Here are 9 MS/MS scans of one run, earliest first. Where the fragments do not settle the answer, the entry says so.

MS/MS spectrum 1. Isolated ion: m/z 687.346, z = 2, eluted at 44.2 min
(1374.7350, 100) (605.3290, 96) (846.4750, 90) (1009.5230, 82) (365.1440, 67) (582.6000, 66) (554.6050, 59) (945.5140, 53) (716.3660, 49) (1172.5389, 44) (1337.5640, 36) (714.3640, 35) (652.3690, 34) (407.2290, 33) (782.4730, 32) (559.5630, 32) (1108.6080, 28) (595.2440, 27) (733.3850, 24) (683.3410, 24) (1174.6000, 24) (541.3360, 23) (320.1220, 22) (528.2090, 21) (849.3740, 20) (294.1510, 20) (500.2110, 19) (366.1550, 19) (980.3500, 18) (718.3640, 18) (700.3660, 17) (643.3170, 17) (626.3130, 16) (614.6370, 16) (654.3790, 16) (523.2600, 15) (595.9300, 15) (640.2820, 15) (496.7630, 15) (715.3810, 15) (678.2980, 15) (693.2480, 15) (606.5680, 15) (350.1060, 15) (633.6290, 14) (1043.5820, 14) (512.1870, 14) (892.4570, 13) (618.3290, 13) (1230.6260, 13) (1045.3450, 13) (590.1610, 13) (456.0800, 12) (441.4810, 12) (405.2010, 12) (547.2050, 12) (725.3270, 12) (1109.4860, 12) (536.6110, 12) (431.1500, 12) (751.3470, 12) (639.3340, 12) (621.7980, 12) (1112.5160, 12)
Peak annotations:
- y5, 605.3290
- y7, 846.4750
- y8, 1009.5230
- b3, 365.1440
- y6-NH3, 716.3660
- y3, 407.2290
- y7-CH4SO, 782.4730
- y6, 733.3850
- b4, 528.2090
- b7-NH3, 849.3740
- y2, 294.1510
- a4, 500.2110
- y8-NH3++, 496.7630
- y6-H2O, 715.3810
- b6-H2O, 751.3470
Plausible peptides:
1. (cam)-SGYYIQPTLM(ox)K, likely

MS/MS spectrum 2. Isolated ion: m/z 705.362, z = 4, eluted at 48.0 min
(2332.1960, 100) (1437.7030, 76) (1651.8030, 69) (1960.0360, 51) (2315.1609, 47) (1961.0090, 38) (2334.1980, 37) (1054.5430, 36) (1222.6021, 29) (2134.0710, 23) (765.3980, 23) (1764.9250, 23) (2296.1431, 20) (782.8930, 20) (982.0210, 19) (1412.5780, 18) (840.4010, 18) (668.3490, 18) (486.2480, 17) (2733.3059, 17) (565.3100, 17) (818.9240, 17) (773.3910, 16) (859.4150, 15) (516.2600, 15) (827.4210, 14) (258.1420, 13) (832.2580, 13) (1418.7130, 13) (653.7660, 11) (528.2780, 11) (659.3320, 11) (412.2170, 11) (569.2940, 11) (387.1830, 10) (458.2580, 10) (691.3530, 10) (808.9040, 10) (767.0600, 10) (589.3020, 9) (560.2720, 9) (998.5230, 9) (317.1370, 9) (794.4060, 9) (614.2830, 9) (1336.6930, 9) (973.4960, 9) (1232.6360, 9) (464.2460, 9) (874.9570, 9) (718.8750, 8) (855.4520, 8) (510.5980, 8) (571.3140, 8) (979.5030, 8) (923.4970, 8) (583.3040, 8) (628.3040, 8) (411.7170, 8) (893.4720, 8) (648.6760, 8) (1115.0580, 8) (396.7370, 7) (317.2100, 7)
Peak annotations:
- y15, 1651.8030
- y22-H2O, 2315.1609
- y18, 1961.0090
- b23-NH3, 2334.1980
- b11, 1054.5430
- y11, 1222.6021
- y16, 1764.9250
- y14++, 782.8930
- b9-H2O, 840.4010
- y12++, 668.3490
- b5, 486.2480
- y5, 565.3100
- b3, 258.1420
- y13-H2O, 1418.7130
- y12-H2O++, 659.3320
- internal PTSSPV, 569.2940
- internal TIN(deam)G, 387.1830
- a5, 458.2580
- b26++, 1336.6930
- y13++, 718.8750
- y17-H2O++, 923.4970
- b6, 583.3040
- y7++, 396.7370
Plausible peptides:
1. SVAVEPTSSPVISQTIN(deam)GEEVKPSPHK, very likely
Mods: deamidation on N17

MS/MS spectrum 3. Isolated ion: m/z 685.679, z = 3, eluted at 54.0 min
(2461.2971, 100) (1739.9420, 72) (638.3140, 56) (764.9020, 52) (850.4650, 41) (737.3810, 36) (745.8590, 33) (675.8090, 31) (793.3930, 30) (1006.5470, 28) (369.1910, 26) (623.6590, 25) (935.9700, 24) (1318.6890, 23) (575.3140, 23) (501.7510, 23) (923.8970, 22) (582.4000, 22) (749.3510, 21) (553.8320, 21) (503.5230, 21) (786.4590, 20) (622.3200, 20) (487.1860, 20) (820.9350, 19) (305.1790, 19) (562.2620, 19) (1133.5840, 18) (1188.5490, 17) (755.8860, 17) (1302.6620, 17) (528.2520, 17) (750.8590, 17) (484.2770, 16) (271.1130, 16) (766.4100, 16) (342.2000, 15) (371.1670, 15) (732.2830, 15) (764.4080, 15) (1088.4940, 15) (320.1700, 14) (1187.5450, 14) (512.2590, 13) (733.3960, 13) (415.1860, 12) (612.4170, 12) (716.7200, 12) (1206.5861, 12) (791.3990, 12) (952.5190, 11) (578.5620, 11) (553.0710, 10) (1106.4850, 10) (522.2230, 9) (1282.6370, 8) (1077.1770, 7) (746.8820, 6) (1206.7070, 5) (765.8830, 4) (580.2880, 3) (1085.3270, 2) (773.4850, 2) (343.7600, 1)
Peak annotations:
- y16, 1739.9420
- y6, 638.3140
- y8, 850.4650
- y7, 737.3810
- y10, 1006.5470
- y7++, 369.1910
- y17+++, 623.6590
- b12, 1318.6890
- y15++, 820.9350
- y3, 305.1790
- b11-NH3, 1188.5490
- y14-NH3++, 755.8860
- internal EVI, 342.2000
- y14++, 764.4080
- b10-H2O, 1088.4940
- b11-H2O, 1187.5450
- b4, 415.1860
- b10, 1106.4850
Plausible peptides:
1. EGEVIYRSN(deam)GVLVSM(ox)VTGK, very likely
Mods: deamidation on N9 and oxidation on M15

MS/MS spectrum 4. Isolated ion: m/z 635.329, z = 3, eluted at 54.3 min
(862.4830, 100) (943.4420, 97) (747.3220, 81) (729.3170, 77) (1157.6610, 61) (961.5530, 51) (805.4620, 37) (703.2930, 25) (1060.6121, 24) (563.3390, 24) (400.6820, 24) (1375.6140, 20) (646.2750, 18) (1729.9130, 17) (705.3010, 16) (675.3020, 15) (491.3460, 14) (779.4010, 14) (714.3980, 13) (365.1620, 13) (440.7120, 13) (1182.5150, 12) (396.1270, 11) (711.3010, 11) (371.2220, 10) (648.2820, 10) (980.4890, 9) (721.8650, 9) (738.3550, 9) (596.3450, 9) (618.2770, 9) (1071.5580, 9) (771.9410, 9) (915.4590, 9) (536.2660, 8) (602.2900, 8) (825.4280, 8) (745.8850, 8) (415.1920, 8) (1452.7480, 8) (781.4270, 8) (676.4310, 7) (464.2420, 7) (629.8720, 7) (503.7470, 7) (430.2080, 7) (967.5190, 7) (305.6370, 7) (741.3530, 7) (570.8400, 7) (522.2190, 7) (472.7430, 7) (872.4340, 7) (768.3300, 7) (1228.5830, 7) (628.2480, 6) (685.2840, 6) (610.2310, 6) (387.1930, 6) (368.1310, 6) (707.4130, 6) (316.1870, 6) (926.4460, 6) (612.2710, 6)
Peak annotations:
- y8, 862.4830
- b8, 943.4420
- b6, 747.3220
- b6-H2O, 729.3170
- y11, 1157.6610
- y9, 961.5530
- y7, 805.4620
- y10, 1060.6121
- y5, 563.3390
- b5, 646.2750
- b6-H2O++, 365.1620
- b13++, 721.8650
- a5, 618.2770
- y6, 676.4310
- y12++, 629.8720
- a3, 430.2080
- y11-NH3++, 570.8400
- b11, 1228.5830
- internal TLT, 316.1870
Plausible peptides:
1. (cam)-DRESTTPVVGEITLTTK, toss-up
2. DRE(cam)STTPVVGEITLTTK, long shot
Localization is not certain.

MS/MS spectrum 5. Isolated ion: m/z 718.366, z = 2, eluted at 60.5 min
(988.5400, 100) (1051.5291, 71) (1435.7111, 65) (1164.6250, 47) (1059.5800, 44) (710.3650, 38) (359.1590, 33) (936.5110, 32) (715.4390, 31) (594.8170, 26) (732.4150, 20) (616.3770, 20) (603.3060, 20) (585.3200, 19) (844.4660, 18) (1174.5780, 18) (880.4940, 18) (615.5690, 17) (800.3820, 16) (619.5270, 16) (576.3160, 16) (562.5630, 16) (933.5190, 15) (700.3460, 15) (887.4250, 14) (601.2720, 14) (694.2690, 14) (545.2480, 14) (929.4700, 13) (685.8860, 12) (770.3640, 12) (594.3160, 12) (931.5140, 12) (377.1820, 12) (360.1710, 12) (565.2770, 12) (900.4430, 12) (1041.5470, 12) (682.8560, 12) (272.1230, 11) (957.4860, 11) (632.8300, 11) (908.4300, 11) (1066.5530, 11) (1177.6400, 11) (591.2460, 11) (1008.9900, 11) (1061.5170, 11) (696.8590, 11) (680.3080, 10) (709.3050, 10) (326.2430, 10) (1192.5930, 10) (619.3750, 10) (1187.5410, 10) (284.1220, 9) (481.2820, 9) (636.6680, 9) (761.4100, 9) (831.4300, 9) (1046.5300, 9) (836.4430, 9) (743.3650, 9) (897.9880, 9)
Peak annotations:
- y10, 1051.5291
- y11, 1164.6250
- y9, 936.5110
- y7, 732.4150
- y13++, 682.8560
- b3, 272.1230
Plausible peptides:
1. AEALN(deam)GFNVTIASK, likely

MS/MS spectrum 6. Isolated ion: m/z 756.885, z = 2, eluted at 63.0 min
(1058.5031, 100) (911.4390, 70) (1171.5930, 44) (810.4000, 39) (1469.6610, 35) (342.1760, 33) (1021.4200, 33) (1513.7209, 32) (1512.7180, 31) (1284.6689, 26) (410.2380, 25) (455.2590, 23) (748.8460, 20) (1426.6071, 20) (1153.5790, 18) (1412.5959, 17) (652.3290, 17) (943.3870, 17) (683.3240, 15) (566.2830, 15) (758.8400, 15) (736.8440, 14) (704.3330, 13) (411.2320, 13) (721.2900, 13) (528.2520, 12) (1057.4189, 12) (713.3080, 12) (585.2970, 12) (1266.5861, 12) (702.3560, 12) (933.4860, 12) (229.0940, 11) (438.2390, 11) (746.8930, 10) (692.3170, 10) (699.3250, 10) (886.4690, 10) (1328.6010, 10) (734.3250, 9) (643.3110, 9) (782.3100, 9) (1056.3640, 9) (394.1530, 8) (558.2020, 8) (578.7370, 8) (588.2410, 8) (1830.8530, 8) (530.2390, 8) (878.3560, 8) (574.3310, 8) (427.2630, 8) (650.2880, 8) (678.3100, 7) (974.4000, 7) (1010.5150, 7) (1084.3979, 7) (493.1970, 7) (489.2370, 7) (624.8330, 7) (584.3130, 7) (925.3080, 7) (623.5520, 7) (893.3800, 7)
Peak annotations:
- y10, 1058.5031
- y9, 911.4390
- y11, 1171.5930
- y8, 810.4000
- b3, 342.1760
- y12, 1284.6689
- b4, 455.2590
- y11-H2O, 1153.5790
- y6, 652.3290
- b5-NH3, 585.2970
- b2, 229.0940
- b4-NH3, 438.2390
- a4, 427.2630
- b5-H2O, 584.3130
Plausible peptides:
1. (cam)-GNLIFTGTGDGYLK, long shot

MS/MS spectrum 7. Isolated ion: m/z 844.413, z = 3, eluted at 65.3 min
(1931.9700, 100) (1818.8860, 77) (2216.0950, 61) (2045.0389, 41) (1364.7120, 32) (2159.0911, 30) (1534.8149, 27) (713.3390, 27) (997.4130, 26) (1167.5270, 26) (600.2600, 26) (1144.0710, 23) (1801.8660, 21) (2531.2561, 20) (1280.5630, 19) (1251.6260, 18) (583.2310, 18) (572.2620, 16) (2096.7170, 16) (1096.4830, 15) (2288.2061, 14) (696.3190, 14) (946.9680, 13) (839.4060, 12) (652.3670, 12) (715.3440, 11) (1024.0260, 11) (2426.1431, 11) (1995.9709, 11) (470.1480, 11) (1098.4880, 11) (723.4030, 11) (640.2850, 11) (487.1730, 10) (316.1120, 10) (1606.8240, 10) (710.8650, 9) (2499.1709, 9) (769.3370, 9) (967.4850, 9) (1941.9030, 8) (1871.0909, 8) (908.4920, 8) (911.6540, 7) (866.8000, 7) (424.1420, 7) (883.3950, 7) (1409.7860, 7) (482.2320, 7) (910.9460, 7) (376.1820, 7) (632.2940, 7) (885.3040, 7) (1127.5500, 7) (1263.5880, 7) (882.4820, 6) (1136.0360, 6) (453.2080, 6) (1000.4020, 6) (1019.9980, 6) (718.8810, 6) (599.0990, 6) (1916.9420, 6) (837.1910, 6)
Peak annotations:
- y17, 1931.9700
- y16, 1818.8860
- y20, 2216.0950
- y18, 2045.0389
- b13, 1364.7120
- y19, 2159.0911
- b15, 1534.8149
- b7, 713.3390
- y8, 997.4130
- y10, 1167.5270
- b6, 600.2600
- y21++, 1144.0710
- y16-NH3, 1801.8660
- b12, 1251.6260
- b6-NH3, 583.2310
- a6, 572.2620
- y9, 1096.4830
- b7-NH3, 696.3190
- b5-NH3, 470.1480
- y5, 640.2850
- b5, 487.1730
- b3, 316.1120
- y14, 1606.8240
- y6, 769.3370
- y7, 883.3950
- y3, 376.1820
- y11-NH3++, 632.2940
- b21-NH3++, 1127.5500
- y11-NH3, 1263.5880
- b21++, 1136.0360
Plausible peptides:
1. DEAGNIIPDRAVLAVNNEYTN(deam)NK, toss-up
2. DEAGNIIPDRAVLAVNNEYTNN(deam)K, toss-up
Localization is not certain.

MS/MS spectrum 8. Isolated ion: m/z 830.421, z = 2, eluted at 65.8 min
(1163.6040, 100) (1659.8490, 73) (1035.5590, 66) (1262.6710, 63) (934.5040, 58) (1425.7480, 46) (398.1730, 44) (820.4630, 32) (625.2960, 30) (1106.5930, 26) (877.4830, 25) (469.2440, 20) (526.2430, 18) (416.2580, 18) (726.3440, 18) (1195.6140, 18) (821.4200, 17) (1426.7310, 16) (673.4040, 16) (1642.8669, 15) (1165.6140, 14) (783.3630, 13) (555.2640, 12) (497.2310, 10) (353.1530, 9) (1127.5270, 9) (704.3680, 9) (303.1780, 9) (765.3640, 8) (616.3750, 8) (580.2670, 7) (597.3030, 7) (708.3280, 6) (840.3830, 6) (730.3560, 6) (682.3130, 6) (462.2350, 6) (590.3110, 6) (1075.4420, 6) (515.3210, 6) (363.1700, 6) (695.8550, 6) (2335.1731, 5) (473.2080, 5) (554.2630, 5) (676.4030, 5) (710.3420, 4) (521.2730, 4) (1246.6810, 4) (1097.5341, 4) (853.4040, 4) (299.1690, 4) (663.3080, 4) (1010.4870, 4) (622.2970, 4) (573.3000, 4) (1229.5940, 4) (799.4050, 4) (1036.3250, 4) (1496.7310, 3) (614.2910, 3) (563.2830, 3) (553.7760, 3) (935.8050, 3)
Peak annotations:
- y13, 1163.6040
- precursor, 1659.8490
- y11, 1035.5590
- y14, 1262.6710
- y10, 934.5040
- y15, 1425.7480
- b3, 398.1730
- y8, 820.4630
- b6, 625.2960
- y12, 1106.5930
- y9, 877.4830
- a4, 469.2440
- y4, 416.2580
- b7, 726.3440
- precursor-H2O++, 821.4200
- y7, 673.4040
- b8, 783.3630
- b4, 497.2310
- b12-H2O, 1127.5270
- y15-H2O++, 704.3680
- y3, 303.1780
- b8-H2O, 765.3640
- y6, 616.3750
- a6, 597.3030
- b7-H2O, 708.3280
- b9, 840.3830
- y5, 515.3210
- b5, 554.2630
- y13-H2O++, 573.3000
Plausible peptides:
1. YAYVGATGGFGTVLAGR, likely

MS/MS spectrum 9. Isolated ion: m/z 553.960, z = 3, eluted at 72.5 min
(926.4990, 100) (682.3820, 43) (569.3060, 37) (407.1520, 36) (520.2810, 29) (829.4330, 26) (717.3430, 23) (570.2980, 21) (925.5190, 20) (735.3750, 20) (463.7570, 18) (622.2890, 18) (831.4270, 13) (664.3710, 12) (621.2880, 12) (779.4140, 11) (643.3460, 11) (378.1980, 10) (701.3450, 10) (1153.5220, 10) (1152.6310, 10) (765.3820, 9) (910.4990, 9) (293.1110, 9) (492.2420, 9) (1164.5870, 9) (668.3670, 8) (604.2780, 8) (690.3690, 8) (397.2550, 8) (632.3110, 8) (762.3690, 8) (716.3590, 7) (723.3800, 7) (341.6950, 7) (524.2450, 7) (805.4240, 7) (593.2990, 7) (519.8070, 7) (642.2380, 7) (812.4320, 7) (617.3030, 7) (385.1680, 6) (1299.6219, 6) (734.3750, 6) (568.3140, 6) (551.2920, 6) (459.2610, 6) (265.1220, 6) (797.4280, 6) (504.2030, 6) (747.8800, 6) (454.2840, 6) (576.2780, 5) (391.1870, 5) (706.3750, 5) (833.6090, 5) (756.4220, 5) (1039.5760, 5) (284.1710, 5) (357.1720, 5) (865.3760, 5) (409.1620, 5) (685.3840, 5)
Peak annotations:
- y8, 926.4990
- y6, 682.3820
- y5, 569.3060
- internal YEN, 407.1520
- y13+++, 520.2810
- b6-NH3, 717.3430
- y8++, 463.7570
- b7, 831.4270
- b5, 621.2880
- internal PFLN(deam)GI, 643.3460
- b3, 378.1980
- internal YE, 293.1110
- y3, 397.2550
- b6-H2O, 716.3590
- y12++, 723.3800
- y6++, 341.6950
- y7-NH3, 812.4320
- b6, 734.3750
- y4, 454.2840
- a6, 706.3750
- y9, 1039.5760
- y2, 284.1710
Plausible peptides:
1. TIYENLPFLN(deam)GIHK, near certain
Mods: deamidation on N10

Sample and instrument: The digest was prepared with trypsin. The instrument in this experiment was timsTOF Pro.